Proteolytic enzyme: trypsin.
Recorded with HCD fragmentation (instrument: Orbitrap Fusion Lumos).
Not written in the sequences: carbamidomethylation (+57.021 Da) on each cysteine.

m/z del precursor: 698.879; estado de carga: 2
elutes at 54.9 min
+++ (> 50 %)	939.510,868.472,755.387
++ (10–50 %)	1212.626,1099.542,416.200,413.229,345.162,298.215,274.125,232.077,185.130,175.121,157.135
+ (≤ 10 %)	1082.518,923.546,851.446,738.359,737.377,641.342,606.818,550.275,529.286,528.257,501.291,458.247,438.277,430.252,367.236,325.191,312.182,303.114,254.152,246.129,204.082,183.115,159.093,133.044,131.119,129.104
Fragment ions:
175.121: y1
312.182: y2
413.229: y3
528.257: y4
641.342: y5
755.387: y7
868.472: y8
939.510: y9
1099.542: y10
550.275: y10^2
1212.626: y11
606.818: y11^2
185.130: b2
298.215: b3
458.247: b4
529.286: b5
737.377: y7-H2O
738.359: y7-NH3
851.446: y8-NH3
1082.518: y10-NH3
157.135: a2
430.252: a4
501.291: a5
204.082: CA-CO internal
232.077: CA internal
246.129: LC-CO internal
274.125: LC internal
345.162: LCA internal
133.044: immonium C(cam)
Peptide call: AILCAIGGLDTHR
Probability correct: 0.99
Cleavages seen: 10 of 12; Measured neutral mass: 1395.743 Da; Order not fixed by the main ion series: A1-I2